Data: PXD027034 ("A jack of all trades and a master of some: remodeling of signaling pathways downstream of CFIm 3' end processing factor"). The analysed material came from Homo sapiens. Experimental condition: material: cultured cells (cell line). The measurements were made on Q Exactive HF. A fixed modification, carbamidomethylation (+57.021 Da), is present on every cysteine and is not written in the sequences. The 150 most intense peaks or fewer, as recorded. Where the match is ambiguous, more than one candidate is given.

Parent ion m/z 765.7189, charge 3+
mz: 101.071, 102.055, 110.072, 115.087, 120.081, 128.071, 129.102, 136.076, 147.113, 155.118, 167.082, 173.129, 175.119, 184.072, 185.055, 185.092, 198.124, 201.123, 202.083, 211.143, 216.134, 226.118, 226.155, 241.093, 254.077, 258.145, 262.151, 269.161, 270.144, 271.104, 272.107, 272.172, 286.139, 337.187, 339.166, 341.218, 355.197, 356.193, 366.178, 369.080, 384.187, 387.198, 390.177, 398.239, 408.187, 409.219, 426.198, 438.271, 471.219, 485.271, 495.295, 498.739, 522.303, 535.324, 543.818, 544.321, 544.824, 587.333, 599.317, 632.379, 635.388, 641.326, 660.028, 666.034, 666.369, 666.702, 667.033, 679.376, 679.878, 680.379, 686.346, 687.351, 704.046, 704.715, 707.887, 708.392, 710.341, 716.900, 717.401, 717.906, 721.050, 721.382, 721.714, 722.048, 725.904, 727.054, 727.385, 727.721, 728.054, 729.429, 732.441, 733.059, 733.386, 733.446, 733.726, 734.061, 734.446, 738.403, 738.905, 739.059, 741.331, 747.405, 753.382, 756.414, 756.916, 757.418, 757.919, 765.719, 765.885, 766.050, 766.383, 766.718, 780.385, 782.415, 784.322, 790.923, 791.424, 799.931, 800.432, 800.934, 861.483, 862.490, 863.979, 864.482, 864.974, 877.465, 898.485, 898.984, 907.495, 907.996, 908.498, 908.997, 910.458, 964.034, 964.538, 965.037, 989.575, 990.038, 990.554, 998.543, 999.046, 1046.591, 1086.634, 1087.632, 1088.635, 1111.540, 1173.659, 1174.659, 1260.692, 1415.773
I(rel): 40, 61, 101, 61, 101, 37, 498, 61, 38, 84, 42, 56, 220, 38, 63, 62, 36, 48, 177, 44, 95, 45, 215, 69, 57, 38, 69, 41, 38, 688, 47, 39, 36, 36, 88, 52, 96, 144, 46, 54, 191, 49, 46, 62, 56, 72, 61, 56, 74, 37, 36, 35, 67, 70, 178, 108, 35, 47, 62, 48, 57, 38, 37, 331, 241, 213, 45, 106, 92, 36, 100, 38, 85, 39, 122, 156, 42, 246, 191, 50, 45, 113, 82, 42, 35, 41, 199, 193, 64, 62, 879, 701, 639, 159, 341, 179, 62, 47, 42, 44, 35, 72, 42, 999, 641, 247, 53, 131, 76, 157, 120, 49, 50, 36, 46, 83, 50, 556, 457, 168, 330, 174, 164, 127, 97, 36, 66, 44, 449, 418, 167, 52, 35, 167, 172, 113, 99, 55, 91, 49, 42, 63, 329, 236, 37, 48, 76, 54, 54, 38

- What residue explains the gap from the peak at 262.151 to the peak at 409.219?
  The distance between the peaks is 147.068, which fits the residue mass of phenylalanine (F), 147.068.

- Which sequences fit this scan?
    SNS(ph)ISKSPGPSSPKEPLLFSR	0.98

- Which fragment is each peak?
  102.06 is Imm-E | 120.08 is Imm-F | 167.08 is internal SP-H2O | 173.13 is internal IS-CO | 175.12 is y1 | 184.07 is b2-H2O | 185.06 is b2-NH3 | 185.09 is internal SP | 198.12 is internal SK-H2O | 201.12 is internal IS | 202.08 is b2 | 211.14 is internal PL | 216.13 is internal SK | 226.16 is internal PK | 258.15 is internal KE | 262.15 is y2 | 271.10 is b3-H3PO4 | 272.11 is b3-H3PO4+i | 337.19 is internal PKE-H2O | 339.17 is internal SPGP | 355.20 is internal PKE | 369.08 is b3 | 384.19 is b4-H3PO4 | 409.22 is y3 | 426.20 is internal PGPSS | 471.22 is b5-H3PO4 | 495.30 is y8^2 | 522.30 is y4 | 543.82 is y9^2 | 544.32 is y9^2+i | 544.82 is y9^2+2i | 587.33 is y10^2 | 599.32 is b6-H3PO4 | 635.39 is y5 | 679.38 is y12^2 | 679.88 is y12^2+i | 680.38 is y12^2+2i | 686.35 is b7-H3PO4 | 687.35 is b7-H3PO4+i | 707.89 is y13^2 | 708.39 is y13^2+i | 732.44 is y6 | 733.06 is precursor-H3PO4^3 | 733.39 is precursor-H3PO4^3+i | 733.45 is y6+i | 733.73 is precursor-H3PO4^3+2i | 734.06 is precursor-H3PO4^3+3i | 734.45 is y6+2i | 747.41 is y14-H2O^2 | 756.41 is y14^2 | 756.92 is y14^2+i | 757.42 is y14^2+2i | 757.92 is y14^2+3i | 765.72 is precursor^3 | 766.05 is precursor^3+i | 766.38 is precursor^3+2i | 766.72 is precursor^3+3i | 784.32 is b7 | 790.92 is y15-H2O^2 | 791.42 is y15-H2O^2+i | 799.93 is y15^2 | 800.43 is y15^2+i | 800.93 is y15^2+2i | 861.48 is y7 | 862.49 is y7+i | 863.98 is y16^2 | 864.48 is y16^2+i | 864.97 is y16^2+2i | 898.49 is y17-H2O^2 | 898.98 is y17-H2O^2+i | 907.50 is y17^2 | 908.00 is y17^2+i | 908.50 is y17^2+2i | 909.00 is y17^2+3i | 964.03 is y18^2 | 964.54 is y18^2+i | 965.04 is y18^2+2i | 989.58 is y8 | 998.54 is y19-H3PO4^2 | 999.05 is y19-H3PO4^2+i | 1086.63 is y9 | 1087.63 is y9+i | 1088.64 is y9+2i | 1111.54 is b12-H3PO4 | 1173.66 is y10 | 1174.66 is y10+i | 1260.69 is y11

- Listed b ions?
  b2, b3 and b7.

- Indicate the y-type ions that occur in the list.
  y1, y2, y3, y4, y5, y6, y7, y8, y9, y10, y11, y12, y13, y14, y15, y16, y17 and y18.